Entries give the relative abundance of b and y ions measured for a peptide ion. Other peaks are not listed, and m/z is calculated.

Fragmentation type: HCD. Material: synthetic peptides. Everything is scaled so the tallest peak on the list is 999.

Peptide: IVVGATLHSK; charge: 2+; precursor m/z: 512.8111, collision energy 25
147.113(7) [y1]
213.160(577) [b2]
234.145(30) [y2]
312.228(63) [b3]
328.690(4) [y6++]
357.201(15) [y7++]
369.250(14) [b4]
371.204(35) [y3]
406.735(393) [y8++]
440.287(10) [b5]
456.269(96) [y9++]
484.288(22) [y4]
541.334(4) [b6]
585.336(56) [y5]
654.419(3) [b7]
656.373(58) [y6]
713.394(413) [y7]
791.477(15) [b8]
812.462(999) [y8]
878.509(6) [b9]
911.531(58) [y9]

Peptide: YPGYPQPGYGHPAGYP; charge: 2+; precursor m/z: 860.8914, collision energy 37
116.071(137) [y1]
261.123(243) [b2]
279.134(32) [y2]
318.145(999) [b3]
481.208(168) [b4]
504.245(131) [y5]
609.272(78) [b11++]
641.304(42) [y6]
698.326(42) [y7]
706.320(63) [b6]
803.360(36) [b15++]
860.394(76) [b8]
1015.463(272) [y10]
1023.457(33) [b9]
1080.479(69) [b10]
1217.537(69) [b11]
1240.575(93) [y12]

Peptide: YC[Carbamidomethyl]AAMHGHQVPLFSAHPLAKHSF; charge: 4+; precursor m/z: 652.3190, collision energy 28
166.086(65) [y1]
253.118(234) [y2]
324.101(579) [b2]
390.177(330) [y3]
395.138(144) [b3]
400.227(292) [y7++]
464.681(85) [b8++]
466.175(63) [b4]
468.756(99) [y8++]
484.598(172) [y13+++]
518.272(69) [y4]
528.711(699) [b9++]
547.791(44) [y10++]
578.245(325) [b10++]
589.309(130) [y5]
603.277(92) [b16+++]
605.993(49) [y16+++]
621.325(177) [y11++]
625.000(65) [y17+++]
670.687(185) [y18+++]
677.867(65) [y12++]
683.313(73) [b12++]
697.001(34) [b19+++]
702.393(100) [y6]
714.367(65) [y19+++]
726.393(956) [y13++]
738.046(271) [y20+++]
761.725(999) [y21+++]
775.928(107) [y14++]
799.446(779) [y7]
814.397(35) [b22+++]
815.069(360) [y22+++]
835.882(59) [b15++]
839.957(49) [y15++]
904.411(45) [b16++]
936.505(104) [y8]
936.997(56) [y17++]
1005.526(27) [y18++]
1007.542(64) [y9]
1056.414(51) [b9]
1094.574(51) [y10]
1155.482(125) [b10]
1241.643(45) [y11]
1451.779(53) [y13]

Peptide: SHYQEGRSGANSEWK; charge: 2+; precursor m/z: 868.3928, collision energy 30
147.113(179) [y1]
225.098(999) [b2]
333.192(742) [y2]
388.162(354) [b3]
516.220(80) [b4]
549.267(74) [y4]
637.779(55) [b12++]
645.263(192) [b5]
702.284(849) [b6]
702.300(849) [b13++]
756.347(519) [y13++]
795.340(604) [b14++]
824.877(112) [y14++]
945.417(79) [b8]
1091.523(239) [y10]
1187.519(109) [b11]
1220.565(249) [y11]
1348.624(311) [y12]
1403.594(751) [b13]
1511.687(346) [y13]

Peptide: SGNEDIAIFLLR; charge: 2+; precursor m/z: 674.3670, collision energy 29
145.061(42) [b2]
175.119(74) [y1]
259.104(104) [b3]
288.203(94) [y2]
388.146(84) [b4]
401.287(110) [y3]
503.173(149) [b5]
548.355(430) [y4]
602.340(5) [y10++]
616.257(63) [b6]
661.440(349) [y5]
687.294(64) [b7]
732.477(999) [y6]
800.378(28) [b8]
845.561(350) [y7]
947.447(13) [b9]
960.588(484) [y8]
1060.531(10) [b10]
1089.630(180) [y9]
1203.673(16) [y10]

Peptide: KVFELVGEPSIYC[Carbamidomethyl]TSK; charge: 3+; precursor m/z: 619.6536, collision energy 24
147.113(8) [y1]
228.171(8) [b2]
234.145(8) [y2]
309.186(3) [b5++]
329.647(18) [y5++]
335.193(19) [y3]
358.721(18) [b6++]
375.239(13) [b3]
386.189(19) [y6++]
387.231(16) [b7++]
451.753(19) [b8++]
478.231(999) [y8++]
495.223(50) [y4]
500.279(15) [b9++]
504.282(22) [b4]
542.753(4) [y9++]
543.795(11) [b10++]
571.263(5) [y10++]
600.337(8) [b11++]
617.366(151) [b5]
620.798(4) [y11++]
658.286(221) [y5]
677.340(4) [y12++]
716.434(175) [b6]
771.371(89) [y6]
773.456(120) [b7]
855.924(5) [b15++]
858.403(112) [y7]
902.498(372) [b8]
955.455(327) [y8]
1084.498(4) [y9]
1086.583(31) [b10]
1141.519(42) [y10]
1199.667(10) [b11]

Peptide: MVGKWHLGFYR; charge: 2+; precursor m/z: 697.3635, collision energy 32
175.119(206) [y1]
231.116(150) [b2]
288.138(51) [b3]
338.182(79) [y2]
396.711(98) [y6++]
416.233(102) [b4]
455.242(64) [b8++]
485.251(59) [y3]
489.751(107) [y7++]
542.272(476) [y4]
553.798(111) [y8++]
582.309(496) [y9++]
602.312(215) [b5]
631.843(187) [y10++]
655.356(516) [y5]
739.371(90) [b6]
792.415(999) [y6]
852.455(69) [b7]
978.494(947) [y7]
1106.589(64) [y8]
1163.611(481) [y9]
1262.679(56) [y10]

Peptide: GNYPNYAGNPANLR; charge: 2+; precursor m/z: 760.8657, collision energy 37
172.072(436) [b2]
175.119(215) [y1]
288.203(98) [y2]
335.135(91) [b3]
402.246(84) [y3]
432.188(11) [b4]
473.283(41) [y4]
546.231(16) [b5]
570.336(861) [y5]
593.802(79) [y11++]
684.379(163) [y6]
709.294(17) [b6]
741.400(999) [y7]
780.331(13) [b7]
812.437(983) [y8]
975.501(635) [y9]
1089.544(502) [y10]
1186.596(809) [y11]
1349.660(12) [y12]

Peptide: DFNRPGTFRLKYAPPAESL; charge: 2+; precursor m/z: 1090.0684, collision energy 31
263.103(11) [b2]
516.266(35) [y5]
533.247(188) [b4]
613.319(425) [y6]
666.862(31) [b11++]
684.356(33) [y7]
748.394(31) [b12++]
783.912(77) [b13++]
823.949(31) [y15++]
832.439(28) [b14++]
901.999(34) [y16++]
916.484(22) [b16++]
959.021(52) [y17++]
975.515(19) [y9]
981.005(253) [b17++]
1024.521(98) [b18++]
1032.555(999) [y18++]

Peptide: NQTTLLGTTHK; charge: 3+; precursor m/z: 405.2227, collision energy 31
147.113(65) [y1]
193.113(9) [y3++]
243.109(251) [b2]
243.637(32) [y4++]
272.148(194) [y5++]
284.172(210) [y2]
328.690(146) [y6++]
344.156(34) [b3]
385.219(165) [y3]
435.756(49) [y8++]
445.204(42) [b4]
486.267(202) [y4]
486.280(202) [y9++]
543.289(999) [y5]
558.288(28) [b5]
656.373(410) [y6]
769.457(123) [y7]
870.504(40) [y8]